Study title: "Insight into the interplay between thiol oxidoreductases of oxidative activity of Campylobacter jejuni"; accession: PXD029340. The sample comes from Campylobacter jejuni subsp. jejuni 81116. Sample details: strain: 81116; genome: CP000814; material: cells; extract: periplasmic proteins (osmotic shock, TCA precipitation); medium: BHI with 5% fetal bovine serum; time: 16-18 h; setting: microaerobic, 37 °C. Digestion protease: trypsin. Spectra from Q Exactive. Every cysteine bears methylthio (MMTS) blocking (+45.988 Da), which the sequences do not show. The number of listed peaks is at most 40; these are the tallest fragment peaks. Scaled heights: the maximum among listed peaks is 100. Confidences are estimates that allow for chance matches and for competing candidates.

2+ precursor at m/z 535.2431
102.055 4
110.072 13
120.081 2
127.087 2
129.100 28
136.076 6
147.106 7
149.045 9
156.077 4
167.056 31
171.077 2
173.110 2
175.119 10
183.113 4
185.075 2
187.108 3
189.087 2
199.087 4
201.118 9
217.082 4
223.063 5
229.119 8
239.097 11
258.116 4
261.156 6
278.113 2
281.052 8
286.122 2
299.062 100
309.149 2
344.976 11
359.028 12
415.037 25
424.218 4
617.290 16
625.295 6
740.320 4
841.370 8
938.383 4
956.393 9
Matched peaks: 956.393 (y8) | 841.370 (y7) | 229.119 (b2) | 136.076 (imm(Y)) | 261.156 (y2) | 625.295 (y5) | 424.218 (y3) | 740.320 (y6) | 938.383 (y8-H2O)
Best candidate: IDTDSNYNK [90%]
Modified residues: none
Molecular formula: C44H68N12O19
Monoisotopic mass: 1068.4724 Da
Error: -0.7 ppm
Backbone bonds with an ion: 6 of 8
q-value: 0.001
Precursor neutral mass: 1068.472 Da
Order not shown by the fragments: S5-N6, N8-K9